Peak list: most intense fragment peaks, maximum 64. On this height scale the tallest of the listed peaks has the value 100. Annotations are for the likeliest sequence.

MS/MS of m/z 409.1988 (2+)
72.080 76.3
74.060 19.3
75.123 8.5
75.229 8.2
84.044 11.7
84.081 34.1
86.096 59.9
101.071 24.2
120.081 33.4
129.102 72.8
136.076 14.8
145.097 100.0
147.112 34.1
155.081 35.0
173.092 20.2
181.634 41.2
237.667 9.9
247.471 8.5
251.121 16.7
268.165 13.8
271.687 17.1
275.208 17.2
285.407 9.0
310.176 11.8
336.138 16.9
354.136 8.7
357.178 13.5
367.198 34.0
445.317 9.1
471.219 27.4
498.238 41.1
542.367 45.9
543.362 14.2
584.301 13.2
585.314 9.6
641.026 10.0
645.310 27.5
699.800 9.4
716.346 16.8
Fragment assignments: y1 +K 147.112, y2 +Y 310.176, y3 +G 367.198, y4 +M 498.238, y5 +F 645.310, y6 +A 716.346, b2 +TA 173.092, y1-H2O 129.102, b2-H2O 155.081, a1 74.060, a2 145.097, internal FMG 336.138, imm K-NH3 84.081, imm F 120.081, imm Y 136.076
Best candidate: TAFMGYK - firm
Precursor mass error: -1.2 ppm; Matched intensity: 51%; Backbone bonds with an ion: 6 of 6; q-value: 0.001; Specificity: one end was not made by the enzyme; Order not fixed by the main ion series: none

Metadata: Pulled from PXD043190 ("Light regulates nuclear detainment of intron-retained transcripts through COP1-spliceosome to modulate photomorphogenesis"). The material is from Arabidopsis thaliana. Digestion: trypsin. The instrument was Orbitrap Fusion, and the fragmentation method was HCD.